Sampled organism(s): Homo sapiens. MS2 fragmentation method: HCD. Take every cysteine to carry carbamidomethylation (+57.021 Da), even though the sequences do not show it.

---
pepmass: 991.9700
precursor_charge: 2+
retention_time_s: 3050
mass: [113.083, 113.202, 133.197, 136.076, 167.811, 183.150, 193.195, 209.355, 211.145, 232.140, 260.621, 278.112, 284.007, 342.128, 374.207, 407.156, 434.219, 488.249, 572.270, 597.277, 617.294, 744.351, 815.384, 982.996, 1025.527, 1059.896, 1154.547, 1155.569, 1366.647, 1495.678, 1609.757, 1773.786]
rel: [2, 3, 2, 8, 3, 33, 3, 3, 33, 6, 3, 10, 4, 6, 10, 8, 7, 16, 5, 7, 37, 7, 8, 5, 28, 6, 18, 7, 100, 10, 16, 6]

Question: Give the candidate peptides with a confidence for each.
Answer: PIYNEPDEPIAFYAMGR (confident)

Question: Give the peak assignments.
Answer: 136.076: imm(Y); 183.150: a2; 211.145: b2; 232.140: y2; 278.112: int(YN); 342.128: int(EPD); 374.207: b3; 407.156: int(YNE); 434.219: y4; 488.249: b4; 597.277: y5; 617.294: b5; 744.351: y6; 815.384: y7; 1025.527: y9; 1154.547: y10; 1366.647: y12; 1495.678: y13; 1609.757: y14

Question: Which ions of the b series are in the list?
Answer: b2, b3, b4 and b5.

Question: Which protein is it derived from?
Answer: SH2 domain-containing protein 2A (SH2D2A, Q9NP31), residues 278 to 294.